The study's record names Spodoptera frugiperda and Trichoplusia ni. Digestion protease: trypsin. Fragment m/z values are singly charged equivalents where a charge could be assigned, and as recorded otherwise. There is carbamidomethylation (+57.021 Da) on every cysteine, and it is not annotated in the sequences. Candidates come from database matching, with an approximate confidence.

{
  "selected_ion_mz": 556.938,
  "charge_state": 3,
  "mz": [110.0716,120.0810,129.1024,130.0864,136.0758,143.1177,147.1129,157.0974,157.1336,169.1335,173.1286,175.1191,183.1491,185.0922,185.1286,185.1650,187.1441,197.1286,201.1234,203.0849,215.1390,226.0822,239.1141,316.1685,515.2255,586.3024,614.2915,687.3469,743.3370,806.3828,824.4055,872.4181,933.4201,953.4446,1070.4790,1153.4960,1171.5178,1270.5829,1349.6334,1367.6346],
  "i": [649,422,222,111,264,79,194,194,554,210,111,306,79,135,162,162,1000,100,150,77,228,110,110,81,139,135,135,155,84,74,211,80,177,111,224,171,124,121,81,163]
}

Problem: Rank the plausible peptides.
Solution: TLSPVW[Dioxidation]EHTFTYR - 0.90

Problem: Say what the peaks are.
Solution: 110.07 -> H immonium, 120.08 -> F immonium, 136.08 -> Y immonium, 157.10 -> internal SP-CO, 173.13 -> internal LS-CO, 175.12 -> y1, 185.09 -> internal SP, 187.14 -> a2, 197.13 -> b2-H2O, 201.12 -> internal LS, 215.14 -> b2, 239.11 -> internal HT, 515.23 -> internal EHTF, 586.30 -> y4, 687.35 -> y5, 824.41 -> y6, 953.44 -> y7, 1171.52 -> y8, 1270.58 -> y9, 1349.63 -> y10-H2O, 1367.63 -> y10

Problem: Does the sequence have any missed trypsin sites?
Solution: No site was missed.

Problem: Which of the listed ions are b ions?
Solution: b2.